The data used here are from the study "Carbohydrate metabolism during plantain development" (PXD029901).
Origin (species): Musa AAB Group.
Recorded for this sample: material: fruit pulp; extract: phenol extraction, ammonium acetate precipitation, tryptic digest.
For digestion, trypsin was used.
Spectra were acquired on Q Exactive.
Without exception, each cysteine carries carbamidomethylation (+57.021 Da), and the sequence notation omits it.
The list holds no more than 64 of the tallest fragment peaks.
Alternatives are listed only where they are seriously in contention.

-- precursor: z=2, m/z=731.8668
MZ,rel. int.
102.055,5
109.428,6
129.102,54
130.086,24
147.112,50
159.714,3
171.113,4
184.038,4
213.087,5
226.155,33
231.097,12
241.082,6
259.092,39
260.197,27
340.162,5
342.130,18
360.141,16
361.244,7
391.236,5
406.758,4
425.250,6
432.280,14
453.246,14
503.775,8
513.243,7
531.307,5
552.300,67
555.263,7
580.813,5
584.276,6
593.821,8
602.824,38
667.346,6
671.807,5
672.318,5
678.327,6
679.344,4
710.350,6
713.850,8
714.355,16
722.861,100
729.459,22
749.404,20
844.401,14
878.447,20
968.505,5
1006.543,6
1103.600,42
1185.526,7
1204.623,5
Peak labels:
  102.055 a1
  129.102 y1-H2O
  130.086 y1-NH3
  147.112 y1
  226.155 int PK
  231.097 a2
  241.082 b2-H2O
  259.092 b2
  260.197 y2
  342.130 b3-H2O
  360.141 b3
  361.244 y3
  432.280 y4
  503.775 y9(2+)
  552.300 y10(2+)
  593.821 y11-H2O(2+)
  602.824 y11(2+)
  667.346 y12(2+)
  672.318 int PKETSE
  722.861 precursor-H2O(2+)
  749.404 y7
  878.447 y8
  1006.543 y9
  1103.600 y10
  1185.526 b11-H2O
Putative peptide: EETPKETSEATLK, 99%
PTMs: none | Monoisotopic mass: 1461.7199 Da | Mass error: -0.6 ppm | Explained intensity: 78% | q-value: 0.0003 | Source protein: Alpha-1,4 glucan phosphorylase (GSMUA_145150.1, A0A804IYT3) | Residues: 510-522 | Observed mass: 1461.719 Da | Order not fixed by the main ion series: T7-E9